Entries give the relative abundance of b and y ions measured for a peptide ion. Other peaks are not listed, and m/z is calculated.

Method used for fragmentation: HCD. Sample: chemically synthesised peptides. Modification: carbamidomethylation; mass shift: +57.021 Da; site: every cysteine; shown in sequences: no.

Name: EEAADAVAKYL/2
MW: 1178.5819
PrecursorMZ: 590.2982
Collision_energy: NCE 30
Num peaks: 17
132.102 71 y1
259.092 95 b2
295.165 75 y2
330.130 47 b3
401.167 10 b4
423.260 73 y3
494.297 100 y4
516.194 10 b5
587.231 15 b6
593.366 51 y5
664.403 51 y6
686.299 10 b7
757.336 10 b8
779.430 83 y7
850.467 42 y8
921.504 51 y9
1048.495 15 b10

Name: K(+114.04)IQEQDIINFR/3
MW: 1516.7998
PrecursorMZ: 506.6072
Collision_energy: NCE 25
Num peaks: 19
175.119 4 y1
275.161 8 y4^2
307.169 2 b4^2
322.187 6 y2
331.703 4 y5^2
356.229 11 b2
371.198 5 b5^2
428.712 14 b6^2
436.230 45 y3
453.246 2 y7^2
484.288 12 b3
485.254 4 b7^2
549.314 100 y4
613.330 12 b4
662.398 22 y5
741.389 6 b5
777.425 33 y6
856.416 48 b6
969.500 12 b7

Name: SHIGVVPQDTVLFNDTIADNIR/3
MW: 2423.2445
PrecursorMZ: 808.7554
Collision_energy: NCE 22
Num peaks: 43
175.119 13 y1
225.098 8 b2
288.203 8 y2
338.182 8 b3
402.246 15 y3
467.243 2 b9^2
494.272 18 b5
516.259 8 y9^2
517.273 43 y4
517.767 39 b10^2
567.301 54 b11^2
588.310 100 y5
589.794 30 y10^2
593.341 71 b6
623.843 82 b12^2
646.336 31 y11^2
695.870 5 y12^2
697.377 61 b13^2
701.394 46 y6
746.394 7 y13^2
754.399 20 b14^2
802.442 43 y7
803.907 2 y14^2
811.912 23 b15^2
818.452 5 b8
862.436 34 b16^2
916.463 34 y16^2
917.469 59 y8
918.978 16 b17^2
933.479 8 b9
954.497 15 b18^2
965.997 5 y17^2
1012.010 5 b19^2
1031.512 85 y9
1034.526 16 b10
1069.032 2 b20^2
1125.574 7 b21^2
1133.595 44 b11
1178.580 71 y10
1246.679 30 b12
1291.664 41 y11
1390.733 5 y12
1393.747 10 b13

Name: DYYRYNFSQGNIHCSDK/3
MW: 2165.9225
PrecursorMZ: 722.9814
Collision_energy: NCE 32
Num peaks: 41
147.113 33 y1
262.140 12 y2
279.098 18 b2
323.634 21 y5^2
349.172 19 y3
380.176 10 y6^2
437.198 4 y7^2
438.188 13 b6^2
465.709 16 y8^2
509.202 71 y4
511.722 15 b7^2
529.738 3 y9^2
555.238 9 b8^2
573.254 10 y10^2
598.262 24 b4
619.267 7 b9^2
646.261 91 y5
646.788 3 y11^2
647.778 7 b10^2
759.345 23 y6
761.325 20 b5
785.341 4 y13^2
829.871 8 b13^2
863.392 9 y14^2
873.388 18 y7
875.368 100 b6
909.886 2 b14^2
930.410 78 y8
944.923 20 y15^2
953.402 4 b15^2
1010.916 10 b16^2
1022.437 45 b7
1026.455 3 y16^2
1058.468 11 y9
1109.469 34 b8
1145.500 17 y10
1237.527 9 b9
1292.569 2 y11
1294.549 9 b10
1408.592 17 b11
1521.676 9 b12

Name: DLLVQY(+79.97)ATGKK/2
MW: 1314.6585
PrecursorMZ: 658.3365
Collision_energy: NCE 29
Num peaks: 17
147.113 20 y1
229.118 91 b2
332.229 10 y3
342.202 79 b3
433.277 8 y4
438.205 7 y7^2
441.271 14 b4
487.739 43 y8^2
504.314 14 y5
544.281 58 y9^2
600.823 9 y10^2
747.344 36 y6
812.359 2 b6
875.402 74 y7
974.471 100 y8
984.444 3 b8
1087.555 30 y9

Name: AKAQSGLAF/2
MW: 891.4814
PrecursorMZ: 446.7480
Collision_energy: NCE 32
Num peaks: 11
166.086 100 y1
200.139 5 b2
237.123 27 y2
271.176 3 b3
272.148 2 b6^2
350.207 2 y3
399.235 3 b4
486.267 1 b5
543.289 12 b6
656.373 27 b7
727.410 14 b8

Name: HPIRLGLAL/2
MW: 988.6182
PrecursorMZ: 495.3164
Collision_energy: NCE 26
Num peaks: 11
132.102 6 y1
203.139 6 y2
235.119 14 b2
394.250 5 b7^2
426.787 62 y8^2
429.769 20 b8^2
642.430 4 y6
755.514 14 y7
787.494 3 b7
852.567 100 y8
858.531 2 b8

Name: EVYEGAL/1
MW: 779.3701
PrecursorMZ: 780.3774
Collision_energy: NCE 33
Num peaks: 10
132.102 30 y1
203.139 20 y2
229.118 100 b2
260.160 14 y3
389.203 13 y4
392.182 35 b3
521.224 7 b4
552.266 12 y5
578.246 9 b5
649.283 6 b6

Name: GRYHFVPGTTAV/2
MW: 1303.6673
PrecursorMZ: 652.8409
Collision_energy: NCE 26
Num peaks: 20
118.086 1 y1
189.123 5 y2
290.171 4 y3
377.193 1 b3
380.698 4 b6^2
429.224 2 b7^2
457.735 2 b8^2
508.259 6 b9^2
514.252 5 b4
545.293 59 y6
558.783 14 b10^2
594.301 16 b11^2
644.361 8 y7
661.320 9 b5
760.389 100 b6
857.442 2 b7
914.463 3 b8
1015.511 7 b9
1116.558 4 b10
1187.596 2 b11